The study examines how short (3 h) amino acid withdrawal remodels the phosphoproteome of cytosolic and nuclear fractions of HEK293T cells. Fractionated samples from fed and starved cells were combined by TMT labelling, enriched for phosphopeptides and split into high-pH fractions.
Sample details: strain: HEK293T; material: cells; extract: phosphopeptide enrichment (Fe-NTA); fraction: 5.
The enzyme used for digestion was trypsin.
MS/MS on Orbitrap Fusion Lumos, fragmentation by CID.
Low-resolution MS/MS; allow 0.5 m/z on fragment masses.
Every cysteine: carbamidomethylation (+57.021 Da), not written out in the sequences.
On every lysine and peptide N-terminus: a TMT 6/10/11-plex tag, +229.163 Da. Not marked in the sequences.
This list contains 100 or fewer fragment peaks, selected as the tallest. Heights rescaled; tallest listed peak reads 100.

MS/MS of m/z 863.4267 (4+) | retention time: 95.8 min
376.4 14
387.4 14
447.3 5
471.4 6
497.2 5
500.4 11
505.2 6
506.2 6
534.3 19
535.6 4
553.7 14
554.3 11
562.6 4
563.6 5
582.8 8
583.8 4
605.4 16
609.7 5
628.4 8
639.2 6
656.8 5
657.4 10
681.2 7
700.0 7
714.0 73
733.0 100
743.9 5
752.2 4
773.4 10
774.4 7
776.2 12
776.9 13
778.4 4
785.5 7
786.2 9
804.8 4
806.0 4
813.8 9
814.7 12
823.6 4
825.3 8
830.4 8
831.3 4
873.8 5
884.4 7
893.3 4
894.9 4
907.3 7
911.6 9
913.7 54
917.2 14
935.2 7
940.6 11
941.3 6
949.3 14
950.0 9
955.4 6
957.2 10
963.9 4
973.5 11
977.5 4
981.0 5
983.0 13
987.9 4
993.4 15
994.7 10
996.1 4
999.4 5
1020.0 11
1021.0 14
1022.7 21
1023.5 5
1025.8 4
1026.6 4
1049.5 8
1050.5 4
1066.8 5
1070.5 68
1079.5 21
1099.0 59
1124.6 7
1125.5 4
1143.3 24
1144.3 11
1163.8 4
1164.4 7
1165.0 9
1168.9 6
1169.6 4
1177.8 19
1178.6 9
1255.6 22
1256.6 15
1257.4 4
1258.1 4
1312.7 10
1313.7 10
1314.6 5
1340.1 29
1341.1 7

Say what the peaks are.
376.4 [y1+], 387.4 [y6++], 447.3 [y2+], 500.4 [y8++], 534.3 [y3+], 605.4 [y4+], 733.0 [y17+++], 773.4 [y6+], 940.6 [b7+], 949.3 [b15++], 981.0 [y16-H3PO4++], 1022.7 [b16++], 1049.5 [y17-H3PO4++], 1070.5 [b17-H2O++ or b17-NH3++], 1079.5 [b17++], 1099.0 [y17++], 1143.3 [b18++], 1177.8 [b19-H3PO4++], 1255.6 [b10+], 1256.6 [b10+ 13C], 1340.1 [b21++]

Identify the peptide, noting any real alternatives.
LSVGEQPDVTHDPYEFLQS[Phospho]PEPAASAK
Match confidence: confident, 99%
Runners-up: none in contention

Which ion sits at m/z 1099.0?
m/z 1099.0 is identified as y17++, representing the last 17 residues (HDPYEFLQSPEPAASAK), charge 2+.

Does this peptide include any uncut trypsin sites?
No site was missed.